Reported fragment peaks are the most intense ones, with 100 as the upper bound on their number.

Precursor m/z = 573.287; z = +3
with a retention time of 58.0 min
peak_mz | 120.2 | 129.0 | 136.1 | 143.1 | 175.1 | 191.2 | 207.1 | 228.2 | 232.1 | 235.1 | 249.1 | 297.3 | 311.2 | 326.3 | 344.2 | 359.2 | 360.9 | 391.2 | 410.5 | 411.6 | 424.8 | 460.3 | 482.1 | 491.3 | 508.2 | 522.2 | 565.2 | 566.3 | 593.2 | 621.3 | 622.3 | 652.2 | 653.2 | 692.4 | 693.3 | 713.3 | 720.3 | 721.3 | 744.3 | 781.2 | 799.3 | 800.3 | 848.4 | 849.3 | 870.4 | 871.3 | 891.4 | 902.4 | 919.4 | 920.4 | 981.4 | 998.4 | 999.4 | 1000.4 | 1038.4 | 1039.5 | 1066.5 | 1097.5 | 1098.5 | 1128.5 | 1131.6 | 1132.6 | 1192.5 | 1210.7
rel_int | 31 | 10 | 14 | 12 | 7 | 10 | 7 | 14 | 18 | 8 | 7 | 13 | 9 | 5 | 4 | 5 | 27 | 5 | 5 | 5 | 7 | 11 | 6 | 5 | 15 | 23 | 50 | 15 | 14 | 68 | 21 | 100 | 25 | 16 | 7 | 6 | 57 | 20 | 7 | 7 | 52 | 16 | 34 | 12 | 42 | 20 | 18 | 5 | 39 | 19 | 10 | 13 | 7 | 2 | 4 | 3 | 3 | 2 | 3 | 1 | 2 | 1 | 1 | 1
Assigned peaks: y6 = 652.2, b4 = 621.3, b5 = 720.3, y7 = 799.3, y5 = 565.2, y8 = 870.4, b7 = 919.4, b6 = 848.4, imm(F) = 120.2, b5 2+ = 360.9, y6 isotope = 653.2, b3 = 522.2, b4 isotope = 622.3, y8 isotope = 871.3, b5 isotope = 721.3, b7 isotope = 920.4, y2 = 232.1, a5 = 692.4, y7 isotope = 800.3, y5 isotope = 566.3, y4 = 508.2, a4 = 593.2, imm(Y) = 136.1, y9 = 998.4, b6 isotope = 849.3, b7 2+ = 460.3, a1 = 129.0, y9-NH3 = 981.4, b4 2+ = 311.2, y1 = 175.1, b12 2+ = 744.3, y9 isotope = 999.4, b6 2+ = 424.8, y7-H2O 2+ = 391.2, b2 = 359.2, b7-NH3 = 902.4, y3-NH3 = 344.2, b8 = 1066.5, y10 = 1097.5, b10 = 1210.7, b10-H2O = 1192.5
Candidates:
1. RW(ox)YVVQAFSGFEGR [70%]
Precursor neutral mass: 1716.839 Da

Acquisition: Proteins were cut into peptides with trypsin. Measured on Orbitrap Fusion (HCD). Fragments were measured at unit resolution, so match them within 0.5 m/z.